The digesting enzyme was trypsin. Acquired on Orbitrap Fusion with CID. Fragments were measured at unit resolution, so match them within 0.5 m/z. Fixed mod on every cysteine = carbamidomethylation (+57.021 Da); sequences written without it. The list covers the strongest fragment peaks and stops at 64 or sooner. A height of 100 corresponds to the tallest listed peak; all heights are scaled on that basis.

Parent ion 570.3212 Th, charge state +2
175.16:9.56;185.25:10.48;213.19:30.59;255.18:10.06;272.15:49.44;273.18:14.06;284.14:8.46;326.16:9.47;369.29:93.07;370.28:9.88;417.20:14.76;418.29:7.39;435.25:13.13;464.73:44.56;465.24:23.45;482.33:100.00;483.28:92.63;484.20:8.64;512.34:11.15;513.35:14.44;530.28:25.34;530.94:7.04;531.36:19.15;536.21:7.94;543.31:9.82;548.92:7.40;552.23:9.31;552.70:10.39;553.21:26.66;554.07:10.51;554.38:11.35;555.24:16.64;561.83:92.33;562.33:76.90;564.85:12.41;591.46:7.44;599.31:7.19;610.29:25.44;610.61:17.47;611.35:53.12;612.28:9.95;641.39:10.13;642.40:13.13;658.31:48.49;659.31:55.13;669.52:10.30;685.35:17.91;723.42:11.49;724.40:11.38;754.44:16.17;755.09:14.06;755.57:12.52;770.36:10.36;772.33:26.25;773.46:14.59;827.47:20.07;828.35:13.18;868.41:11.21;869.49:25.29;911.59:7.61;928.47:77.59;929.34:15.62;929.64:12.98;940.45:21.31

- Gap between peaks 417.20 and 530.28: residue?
  That is a gap of 113.08, so it matches leucine or isoleucine (L/I) (residue mass 113.08).

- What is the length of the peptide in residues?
  Residue count: 10.

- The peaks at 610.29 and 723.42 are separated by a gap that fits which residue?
  The distance between the peaks is 113.13, which fits the residue mass of leucine or isoleucine (L/I), 113.08.

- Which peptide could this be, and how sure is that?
  * LSDTLQPLPR, probability 0.99

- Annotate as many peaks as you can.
  y1 (175.16) | y2-NH3 (255.18) | y2 (272.15) | b4 (417.20) | y4-NH3 (465.24) | y4 (482.33) | b5-H2O (512.34) | b5 (530.28) | y5 (610.29) | b6-NH3 (641.39) | b6 (658.31) | y6 (723.42) | b8 (868.41)

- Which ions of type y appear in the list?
  y1, y2, y4, y5 and y6.

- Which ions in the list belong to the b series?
  b4, b5, b6 and b8.